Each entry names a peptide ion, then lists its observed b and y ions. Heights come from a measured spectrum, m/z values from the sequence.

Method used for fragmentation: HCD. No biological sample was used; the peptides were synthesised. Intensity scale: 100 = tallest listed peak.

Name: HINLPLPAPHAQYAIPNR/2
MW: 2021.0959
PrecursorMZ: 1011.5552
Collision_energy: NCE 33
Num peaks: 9
175.12 31 y1
251.15 54 b2
365.19 24 b3
386.21 32 y3
478.28 25 b4
1166.61 49 y10
1334.70 74 y12
1544.83 100 y14
1771.96 26 y16

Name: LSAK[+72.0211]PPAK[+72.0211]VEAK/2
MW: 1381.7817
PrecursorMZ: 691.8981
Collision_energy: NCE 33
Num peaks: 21
147.11 9 y1
201.12 6 b2
218.15 2 y2
272.16 5 b3
347.19 1 y3
369.21 2 b7++
407.74 2 y7++
446.26 2 y4
456.26 13 y8++
472.28 5 b4
556.32 2 y9++
569.33 1 b5
646.38 2 y5
666.38 1 b6
717.41 3 y6
737.42 1 b7
814.47 12 y7
911.52 100 y8
1111.64 3 y9
1182.67 1 y10
1269.70 1 y11

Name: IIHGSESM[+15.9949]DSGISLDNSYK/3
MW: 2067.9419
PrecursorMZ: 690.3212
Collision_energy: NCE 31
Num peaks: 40
147.11 11 y1
199.11 1 y3++
227.18 3 b2
256.13 1 y4++
310.18 10 y2
319.17 2 b6++
362.68 1 b7++
364.23 16 b3
370.18 2 y6++
397.21 9 y3
413.70 2 y7++
421.26 4 b4
436.20 5 b8++
470.24 1 y8++
493.72 12 b9++
508.29 4 b5
511.25 17 y4
537.23 8 b10++
565.74 7 b11++
599.78 3 y11++
622.28 2 b12++
626.28 32 y5
637.33 12 b6
665.80 1 b13++
716.82 1 y13++
724.36 15 b7
739.36 23 y6
824.85 1 y15++
826.39 100 y7
871.40 9 b8
921.89 1 y17++
939.48 12 y8
986.42 9 b9
996.50 27 y9
1073.46 5 b10
1083.53 7 y10
1130.48 30 b11
1198.56 5 y11
1243.56 2 b12
1330.59 1 b13

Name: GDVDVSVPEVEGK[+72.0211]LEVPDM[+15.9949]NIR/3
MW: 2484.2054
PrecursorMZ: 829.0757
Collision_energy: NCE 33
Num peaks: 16
173.06 12 b2
175.12 34 y1
272.12 22 b3
288.20 27 y2
381.18 14 y6++
387.15 26 b4
486.22 8 b5
549.28 12 y4
573.25 10 b6
672.32 11 b7
761.36 100 y6
860.43 29 y7
907.45 13 y15++
989.47 25 y8
1102.56 25 y9
1359.69 12 y11

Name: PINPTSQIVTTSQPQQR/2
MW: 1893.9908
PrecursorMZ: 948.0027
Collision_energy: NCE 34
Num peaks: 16
175.12 19 y1
211.14 42 b2
325.19 84 b3
528.29 47 y4
656.35 9 y5
738.38 8 b7
743.38 22 y6
785.91 8 y14++
844.43 33 y7
945.47 71 y8
1044.54 86 y9
1157.63 54 y10
1285.69 28 y11
1372.72 100 y12
1473.77 10 y13
1570.82 89 y14

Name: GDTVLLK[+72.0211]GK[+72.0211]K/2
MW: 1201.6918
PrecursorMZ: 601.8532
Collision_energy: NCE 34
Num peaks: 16
147.11 22 y1
173.06 7 b2
274.10 37 b3
347.23 15 y2
359.23 2 y5++
373.17 13 b4
404.25 55 y3
415.77 4 y6++
486.26 8 b5
599.34 3 b6
604.37 60 y4
717.45 66 y5
799.46 1 b7
830.53 100 y6
929.60 18 y7
1030.65 4 y8

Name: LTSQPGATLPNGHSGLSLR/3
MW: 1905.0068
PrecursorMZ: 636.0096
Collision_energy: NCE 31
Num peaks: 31
175.12 26 y1
215.14 71 b2
273.17 1 y5++
288.20 9 y2
302.17 7 b3
375.24 15 y3
413.73 3 y8++
430.23 9 b4
470.75 10 y9++
488.32 1 y4
519.28 52 y10++
545.34 4 y5
575.82 11 y11++
584.30 4 b6
626.34 10 y12++
632.37 20 y6
637.83 4 b13++
655.34 1 b7
661.86 7 y13++
690.37 20 y14++
738.90 80 y15++
769.43 5 y7
826.45 4 y8
846.44 1 y17++
896.97 2 y18++
940.50 9 y9
1037.55 100 y10
1080.57 4 b11
1150.63 3 y11
1251.68 3 y12
1476.79 3 y15

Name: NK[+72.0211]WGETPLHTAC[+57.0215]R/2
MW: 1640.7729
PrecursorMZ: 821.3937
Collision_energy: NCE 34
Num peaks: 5
175.12 41 y1
315.17 100 b2
501.25 14 b3
558.27 5 b4
1141.54 6 y10

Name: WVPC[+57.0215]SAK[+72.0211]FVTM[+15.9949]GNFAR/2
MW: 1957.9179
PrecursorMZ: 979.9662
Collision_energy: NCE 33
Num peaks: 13
175.12 43 y1
246.16 11 y2
286.15 18 b2
393.22 11 y3
564.29 35 y5
629.82 7 y10++
711.32 20 y6
812.37 87 y7
911.44 68 y8
1058.51 100 y9
1258.62 37 y10
1329.66 27 y11
1416.69 59 y12

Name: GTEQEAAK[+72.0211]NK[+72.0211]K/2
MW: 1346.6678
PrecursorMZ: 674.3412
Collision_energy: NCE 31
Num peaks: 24
147.11 61 y1
159.08 27 b2
288.12 9 b3
347.23 33 y2
366.72 10 y5++
402.23 5 y6++
416.18 6 b4
444.21 6 b8++
461.27 67 y3
530.79 4 y8++
545.22 12 b5
595.31 1 y9++
601.29 5 b10++
616.26 4 b6
645.83 3 y10++
661.39 54 y4
687.29 2 b7
732.43 84 y5
803.46 100 y6
887.41 4 b8
932.50 68 y7
1001.45 2 b9
1060.56 17 y8
1189.61 5 y9

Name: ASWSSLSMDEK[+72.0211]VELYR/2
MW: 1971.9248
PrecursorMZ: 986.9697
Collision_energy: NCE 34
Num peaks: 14
159.08 7 b2
175.12 55 y1
338.18 16 y2
451.27 23 y3
580.31 24 y4
679.38 13 y5
879.49 16 y6
1008.54 42 y7
1123.56 42 y8
1254.60 47 y9
1341.64 100 y10
1454.72 19 y11
1541.75 29 y12
1628.78 24 y13